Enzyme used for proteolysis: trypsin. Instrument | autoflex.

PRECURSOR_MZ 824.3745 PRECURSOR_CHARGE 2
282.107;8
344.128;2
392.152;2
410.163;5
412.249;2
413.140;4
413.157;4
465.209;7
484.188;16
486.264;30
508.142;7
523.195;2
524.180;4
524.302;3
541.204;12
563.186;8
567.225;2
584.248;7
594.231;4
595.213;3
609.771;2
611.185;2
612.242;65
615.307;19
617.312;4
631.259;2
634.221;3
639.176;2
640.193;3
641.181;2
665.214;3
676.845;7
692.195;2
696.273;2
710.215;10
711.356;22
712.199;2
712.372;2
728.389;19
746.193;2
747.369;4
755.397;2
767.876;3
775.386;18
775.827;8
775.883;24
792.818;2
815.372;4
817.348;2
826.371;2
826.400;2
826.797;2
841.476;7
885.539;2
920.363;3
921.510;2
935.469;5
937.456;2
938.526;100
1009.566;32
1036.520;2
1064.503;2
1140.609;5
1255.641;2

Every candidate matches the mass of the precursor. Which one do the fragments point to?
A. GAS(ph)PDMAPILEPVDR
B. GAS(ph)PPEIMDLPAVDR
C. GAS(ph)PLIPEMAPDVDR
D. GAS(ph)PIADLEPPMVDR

Chosen: A (GAS(ph)PDMAPILEPVDR).

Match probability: 99%
Matched peaks:
PDM internal 344.13
b5-H3PO4 410.16
y4 486.26
b5 508.14
b6-H3PO4 541.20
a6 611.19
b7-H3PO4 612.24
y5 615.31
b6 639.18
y12(2+) 676.85
b7 710.22
y6-NH3 711.36
y6 728.39
precursor-H3PO4(2+) 775.39
precursor-H3PO4(2+) iso1 775.88
precursor-H2O(2+) 815.37
y7 841.48
b9 920.36
y8-NH3 921.51
b10-H3PO4 935.47
y8 938.53
y9 1009.57
b11-H3PO4 1064.50
y10 1140.61
y11 1255.64